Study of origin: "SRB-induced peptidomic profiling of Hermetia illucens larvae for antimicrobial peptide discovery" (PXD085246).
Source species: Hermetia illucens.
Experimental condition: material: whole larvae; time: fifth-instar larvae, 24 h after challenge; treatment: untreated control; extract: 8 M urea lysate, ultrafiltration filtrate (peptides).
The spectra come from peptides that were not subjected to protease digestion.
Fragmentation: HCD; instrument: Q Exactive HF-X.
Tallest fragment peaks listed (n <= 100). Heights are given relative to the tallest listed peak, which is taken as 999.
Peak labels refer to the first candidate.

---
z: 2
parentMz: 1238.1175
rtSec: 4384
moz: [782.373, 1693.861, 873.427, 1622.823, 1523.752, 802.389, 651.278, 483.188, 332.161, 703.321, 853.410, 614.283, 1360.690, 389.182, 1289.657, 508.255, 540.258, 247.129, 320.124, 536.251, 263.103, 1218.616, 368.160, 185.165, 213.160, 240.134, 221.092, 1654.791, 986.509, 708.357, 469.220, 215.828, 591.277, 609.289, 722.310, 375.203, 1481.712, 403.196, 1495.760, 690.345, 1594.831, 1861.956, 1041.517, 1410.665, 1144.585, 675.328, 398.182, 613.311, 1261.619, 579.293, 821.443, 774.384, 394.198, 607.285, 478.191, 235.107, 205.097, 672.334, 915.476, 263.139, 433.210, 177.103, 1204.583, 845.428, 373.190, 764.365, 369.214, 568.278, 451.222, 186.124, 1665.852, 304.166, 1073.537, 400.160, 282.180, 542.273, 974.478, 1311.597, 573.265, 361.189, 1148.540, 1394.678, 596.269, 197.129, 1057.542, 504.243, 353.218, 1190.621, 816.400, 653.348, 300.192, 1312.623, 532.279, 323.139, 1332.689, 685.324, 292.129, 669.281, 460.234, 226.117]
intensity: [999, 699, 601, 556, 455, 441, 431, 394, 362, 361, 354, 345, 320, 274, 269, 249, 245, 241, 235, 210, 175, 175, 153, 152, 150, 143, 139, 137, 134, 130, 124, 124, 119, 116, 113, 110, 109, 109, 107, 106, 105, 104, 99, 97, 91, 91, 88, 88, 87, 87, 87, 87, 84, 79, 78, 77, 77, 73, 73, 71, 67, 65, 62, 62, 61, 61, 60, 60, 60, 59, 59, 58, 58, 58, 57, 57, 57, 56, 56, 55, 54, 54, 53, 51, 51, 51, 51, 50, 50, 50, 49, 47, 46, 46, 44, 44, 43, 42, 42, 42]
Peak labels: internal-GF-CO (177.103), a2+ (185.165), internal-GF (205.097), b2+ (213.160), internal-YG (221.092), internal-AY (235.107), internal-APA (240.134), y2+ (247.129), internal-FD (263.103), internal-YV (263.139), b3-H2O+ (282.180), internal-AYG (292.129), b3+ (300.192), internal-GFD (320.124), internal-PAY (332.161), internal-YGF (368.160), b4-H2O+ (369.214), internal-PAYG (389.182), y3+ (394.198), internal-PYH (398.182), internal-APAY (403.196), y4-H2O+ (433.210), y4+ (451.222), internal-PYHA (469.220), internal-YGFD (483.188), b5-H2O+ (532.279), internal-PAYGF (536.251), internal-PYHAA (540.258), y5-H2O+ (596.269), y5+ (614.283), internal-PAYGFD (651.278), y6+ (685.324), b7-H2O+ (690.345), internal-PYHAAY (703.321), b7+ (708.357), y7-H2O+ (764.365), y7+ (782.373), b8+ (821.443), y8+ (853.410), b20++ (1041.517), a11+ (1190.621), b11+ (1218.616), b12+ (1289.657), a13+ (1332.689), b13+ (1360.690), y13+ (1394.678), a14+ (1495.760), b14+ (1523.752), a15+ (1594.831), b15+ (1622.823), y15+ (1654.791), b16+ (1693.861), b18+ (1861.956)
Possible identities:
#1 IVSSYSALPYHAAYVAPAYGFDL 99%
Theoretical neutral mass: 2474.2158 Da | Precursor error: +1.9 ppm | Share of listed intensity explained: 69% | Backbone bonds with an ion: 16 of 22 | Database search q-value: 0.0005 | From protein: Uncharacterized protein (HERILL_LOCUS4050, A0A7R8UHV2) | Position in protein: 49-71 | Protein's organism: Hermetia illucens | Precursor neutral mass: 2474.220 Da